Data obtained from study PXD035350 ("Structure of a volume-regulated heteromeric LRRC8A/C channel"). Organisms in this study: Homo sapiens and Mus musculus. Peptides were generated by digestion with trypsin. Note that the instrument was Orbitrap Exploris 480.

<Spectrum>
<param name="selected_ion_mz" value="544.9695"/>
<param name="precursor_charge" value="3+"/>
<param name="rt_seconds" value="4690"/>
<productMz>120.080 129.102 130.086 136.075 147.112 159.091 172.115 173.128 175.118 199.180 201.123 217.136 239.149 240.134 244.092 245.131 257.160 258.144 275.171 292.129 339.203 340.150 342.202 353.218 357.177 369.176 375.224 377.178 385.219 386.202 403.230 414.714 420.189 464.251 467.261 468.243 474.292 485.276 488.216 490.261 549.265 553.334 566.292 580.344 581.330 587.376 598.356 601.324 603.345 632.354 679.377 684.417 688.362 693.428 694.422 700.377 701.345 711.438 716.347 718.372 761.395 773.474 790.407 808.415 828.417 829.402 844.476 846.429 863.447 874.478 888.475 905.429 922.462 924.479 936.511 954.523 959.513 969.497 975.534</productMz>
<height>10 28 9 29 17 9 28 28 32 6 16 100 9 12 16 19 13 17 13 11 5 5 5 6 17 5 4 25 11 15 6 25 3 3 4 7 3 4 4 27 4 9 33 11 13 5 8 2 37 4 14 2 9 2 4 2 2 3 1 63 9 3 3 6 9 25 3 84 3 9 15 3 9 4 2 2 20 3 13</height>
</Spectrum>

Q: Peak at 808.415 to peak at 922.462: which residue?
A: It works out to 114.047, which fits asparagine (N) (residue mass 114.043).

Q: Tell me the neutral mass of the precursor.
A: By the relation M = (m/z − 1.00728) × 3, M is 1631.887 Da.

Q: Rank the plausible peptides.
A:
1) QKVEILNELYQQK | 0.99

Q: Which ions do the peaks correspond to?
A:
- b2-H2O²⁺, 120.080
- y1-H2O, 129.102
- y1-NH3, 130.086
- immonium Y, 136.075
- y1, 147.112
- b2-H2O, 239.149
- b2-NH3, 240.134
- b2, 257.160
- y2-NH3, 258.144
- y2, 275.171
- b3-NH3, 339.203
- int. VEI, 342.202
- int. LNE, 357.177
- y3-H2O, 385.219
- y3-NH3, 386.202
- y3, 403.230
- int. YQQ, 420.189
- b4-H2O, 467.261
- b4-NH3, 468.243
- b4, 485.276
- y4-NH3, 549.265
- y4, 566.292
- b5-H2O, 580.344
- b5-NH3, 581.330
- b5, 598.356
- y5, 679.377
- b6-H2O, 693.428
- b6, 711.438
- y6-H2O, 790.407
- y6, 808.415
- y7-NH3, 905.429
- y7, 922.462
- b8-H2O, 936.511
- b8, 954.523

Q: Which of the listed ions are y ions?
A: y1, y2, y3, y4, y5, y6 and y7.

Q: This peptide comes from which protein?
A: Transport and Golgi organization protein 1 homolog (MIA3, Q5JRA6, Homo sapiens), residues 1518 to 1530; the same sequence is also encoded elsewhere (other genes: 1).